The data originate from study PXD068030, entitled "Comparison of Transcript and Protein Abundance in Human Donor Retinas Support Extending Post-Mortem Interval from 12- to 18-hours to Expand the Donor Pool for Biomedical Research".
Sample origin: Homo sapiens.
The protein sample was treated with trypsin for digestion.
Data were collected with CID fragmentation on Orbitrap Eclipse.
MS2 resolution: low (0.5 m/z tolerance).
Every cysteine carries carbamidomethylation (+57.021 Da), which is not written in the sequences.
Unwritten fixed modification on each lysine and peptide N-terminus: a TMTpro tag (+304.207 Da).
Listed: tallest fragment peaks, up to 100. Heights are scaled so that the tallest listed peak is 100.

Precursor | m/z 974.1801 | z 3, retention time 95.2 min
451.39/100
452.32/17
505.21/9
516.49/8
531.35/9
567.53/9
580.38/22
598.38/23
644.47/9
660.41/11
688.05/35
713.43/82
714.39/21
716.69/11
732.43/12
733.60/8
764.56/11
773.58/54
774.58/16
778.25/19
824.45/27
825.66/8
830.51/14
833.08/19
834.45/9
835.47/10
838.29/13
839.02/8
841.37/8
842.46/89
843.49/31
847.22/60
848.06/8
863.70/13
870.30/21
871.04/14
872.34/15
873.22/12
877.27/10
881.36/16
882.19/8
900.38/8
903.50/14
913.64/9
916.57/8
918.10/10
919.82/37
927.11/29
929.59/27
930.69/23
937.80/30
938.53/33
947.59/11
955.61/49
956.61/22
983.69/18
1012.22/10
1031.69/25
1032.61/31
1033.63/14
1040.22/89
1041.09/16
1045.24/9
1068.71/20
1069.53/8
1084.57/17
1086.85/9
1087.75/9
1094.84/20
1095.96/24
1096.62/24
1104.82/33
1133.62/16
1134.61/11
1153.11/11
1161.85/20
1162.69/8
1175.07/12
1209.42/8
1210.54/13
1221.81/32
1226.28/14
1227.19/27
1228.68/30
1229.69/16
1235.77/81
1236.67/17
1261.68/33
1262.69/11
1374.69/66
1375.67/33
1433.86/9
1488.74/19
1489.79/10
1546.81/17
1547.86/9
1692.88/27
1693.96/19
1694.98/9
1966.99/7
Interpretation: LLENEETQINGFCIIEN(deam)FK
Estimated confidence: 99%
Modified residues: deamidation on N17
Formula: C118[13C]14H208N26[15N]4O41S
Calculated mass: 2919.5185 Da
Precursor mass error: -0.0 ppm
Intensity explained: 62%
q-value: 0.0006
Source protein: Retinaldehyde-binding protein 1 (RLBP1, P12271)
Position in protein: 187-205
Measured neutral mass: 2919.518 Da
Residues whose order the peaks leave open: L1-L2, N4-E5
Annotated peaks: y1 at 451.39, y2 at 598.38, y3 at 713.43, y4 at 842.46, y5 at 955.61, y6 at 1068.71, y7 at 1228.68, y10 at 1546.81, y11++ at 830.51, b2 at 531.35, b3 at 660.41, b5 at 903.50, b6 at 1032.61, b7 at 1133.62, b8 at 1261.68, b9 at 1374.69, b9++ at 688.05, b10 at 1488.74, b11++ at 773.58, b12 at 1692.88, b12++ at 847.22, b13++ at 927.11, b14++ at 983.69, b15++ at 1040.22, b16++ at 1104.82, b18++ at 1235.77, y2-H2O at 580.38, y4-H2O at 824.45, y5-NH3 at 938.53, b11-H2O++ at 764.56, b13-H2O++ at 918.10, b17-H2O++ at 1153.11, y1 isotope at 452.32, y3 isotope at 714.39, y4 isotope at 843.49, y5 isotope at 956.61, b6 isotope at 1033.63, y6 isotope at 1069.53, b7 isotope at 1134.61, y7 isotope at 1229.69, b8 isotope at 1262.69, b10 isotope at 1489.79, y10 isotope at 1547.86, b12 isotope at 1693.96